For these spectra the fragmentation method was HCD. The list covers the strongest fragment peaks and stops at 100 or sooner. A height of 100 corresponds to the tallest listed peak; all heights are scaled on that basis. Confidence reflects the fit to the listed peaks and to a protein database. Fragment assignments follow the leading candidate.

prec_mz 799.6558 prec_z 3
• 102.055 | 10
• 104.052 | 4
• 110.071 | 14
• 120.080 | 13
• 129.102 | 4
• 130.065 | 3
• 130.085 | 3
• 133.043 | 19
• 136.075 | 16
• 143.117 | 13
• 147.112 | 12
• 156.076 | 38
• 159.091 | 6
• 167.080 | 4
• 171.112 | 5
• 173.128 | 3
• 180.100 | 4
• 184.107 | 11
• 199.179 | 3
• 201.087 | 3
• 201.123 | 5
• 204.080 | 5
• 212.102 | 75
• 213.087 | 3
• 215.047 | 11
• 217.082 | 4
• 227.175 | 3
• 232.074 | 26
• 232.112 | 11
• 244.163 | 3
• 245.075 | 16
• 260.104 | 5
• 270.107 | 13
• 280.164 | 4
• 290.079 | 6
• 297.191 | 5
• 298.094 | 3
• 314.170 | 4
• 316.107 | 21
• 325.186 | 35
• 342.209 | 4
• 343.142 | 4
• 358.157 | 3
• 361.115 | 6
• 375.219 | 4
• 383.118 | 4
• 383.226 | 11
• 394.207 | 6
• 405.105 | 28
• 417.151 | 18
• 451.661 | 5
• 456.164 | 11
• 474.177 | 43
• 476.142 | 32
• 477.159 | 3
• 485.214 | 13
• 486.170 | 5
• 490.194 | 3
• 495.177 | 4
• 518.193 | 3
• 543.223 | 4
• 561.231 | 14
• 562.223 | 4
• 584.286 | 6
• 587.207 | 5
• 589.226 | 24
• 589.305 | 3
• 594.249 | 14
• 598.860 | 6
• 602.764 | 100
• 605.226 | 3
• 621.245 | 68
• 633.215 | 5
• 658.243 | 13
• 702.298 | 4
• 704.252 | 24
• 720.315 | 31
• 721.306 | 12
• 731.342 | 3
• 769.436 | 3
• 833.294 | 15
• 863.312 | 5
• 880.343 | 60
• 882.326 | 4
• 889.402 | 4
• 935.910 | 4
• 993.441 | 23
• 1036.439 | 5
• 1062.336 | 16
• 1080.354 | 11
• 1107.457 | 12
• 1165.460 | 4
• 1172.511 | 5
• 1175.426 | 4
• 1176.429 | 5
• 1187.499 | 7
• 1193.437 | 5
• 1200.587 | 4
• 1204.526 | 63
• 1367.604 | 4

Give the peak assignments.
156.08 y1 +H, 316.11 y2 +C[+57.0215], 417.15 y3 +T, 474.18 y4 +G, 621.25 y5 +F, 720.32 y6 +V, 880.34 y7 +C[+57.0215], 1107.46 y9 +NI, 1204.53 y10 +P, 602.76 y10^2+, 232.07 b2 +AC[+57.0215], 361.12 b3 +E, 476.14 b4 +D, 589.23 b5 +I, 704.25 b6 +D, 833.29 b7 +E, 1080.35 b9 +C[+57.0215]S, 1193.44 b10 +L, 298.09 y2-H2O, 456.16 y4-H2O, 702.30 y6-H2O, 1187.50 y10-NH3, 594.25 y10-NH3^2+, 1062.34 b9-H2O, 1175.43 b10-H2O, 204.08 a2, 561.23 a5, 173.13 internal-SL-CO, 184.11 internal-PN-CO, 201.12 internal-SL, 212.10 internal-PN, 217.08 internal-ED-CO, 232.11 internal-C[+57.0215]V-CO, 245.08 internal-ED, 260.10 internal-C[+57.0215]V, 290.08 internal-C[+57.0215]E, 325.19 internal-LPN, 358.16 internal-EDI, 405.11 internal-C[+57.0215]ED, 485.21 internal-PNIC[+57.0215], 490.19 internal-EC[+57.0215]SL, 518.19 internal-C[+57.0215]EDI, 584.29 internal-PNIC[+57.0215]V, 102.06 E immonium, 110.07 H immonium, 120.08 F immonium, 133.04 C(cam) immonium, 1176.43 b10-H2O iso1

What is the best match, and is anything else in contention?
- AC[+57.0215]EDIDEC[+57.0215]SLPNIC[+57.0215]VFGTC[+57.0215]H (confidence 99%)

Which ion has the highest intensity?
It is y10^2+ at m/z 602.764: the last 10 residues (PNICVFGTCH), charge 2+.

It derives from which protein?
Fibrillin-1 (FBN1, P35555), residues 1443 to 1462.